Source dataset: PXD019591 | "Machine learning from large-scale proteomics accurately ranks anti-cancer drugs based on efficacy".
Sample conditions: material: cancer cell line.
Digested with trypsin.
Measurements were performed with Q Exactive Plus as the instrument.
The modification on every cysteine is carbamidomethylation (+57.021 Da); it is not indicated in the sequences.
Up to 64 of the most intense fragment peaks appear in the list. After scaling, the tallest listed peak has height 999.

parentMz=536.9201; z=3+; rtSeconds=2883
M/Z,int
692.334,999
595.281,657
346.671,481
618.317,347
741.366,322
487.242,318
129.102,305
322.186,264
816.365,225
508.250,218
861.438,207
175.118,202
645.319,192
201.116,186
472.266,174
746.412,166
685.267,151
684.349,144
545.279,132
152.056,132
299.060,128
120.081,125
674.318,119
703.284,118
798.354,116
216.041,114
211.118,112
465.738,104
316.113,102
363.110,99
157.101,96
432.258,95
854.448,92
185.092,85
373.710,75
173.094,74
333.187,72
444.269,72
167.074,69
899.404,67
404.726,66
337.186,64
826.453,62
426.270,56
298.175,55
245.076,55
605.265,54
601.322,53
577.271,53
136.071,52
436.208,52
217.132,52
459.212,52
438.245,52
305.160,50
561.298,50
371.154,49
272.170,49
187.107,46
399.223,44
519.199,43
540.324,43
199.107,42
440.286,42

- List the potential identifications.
  1. Y[+79.9663]FKPSLTPSGEFR | 0.99

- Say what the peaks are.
  immonium F at 120.081 | y1 at 175.118 | int PS at 185.092 | int TP at 199.107 | a1 at 216.041 | int PSL at 298.175 | y2-NH3 at 305.160 | y2 at 322.186 | y6 2+ at 346.671 | a2 at 363.110 | int PSGE at 371.154 | int PSLT at 399.223 | int KPSL at 426.270 | b7 2+ at 459.212 | y4 at 508.250 | b3 at 519.199 | y5-H2O at 577.271 | y5 at 595.281 | y6-H2O at 674.318 | b5-H2O at 685.267 | y6 at 692.334 | b5 at 703.284 | b6-H2O at 798.354 | b6 at 816.365 | b7-H2O at 899.404

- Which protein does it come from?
  Nuclear pore complex protein Nup153 (NUP153, P49790), residues 382 to 394.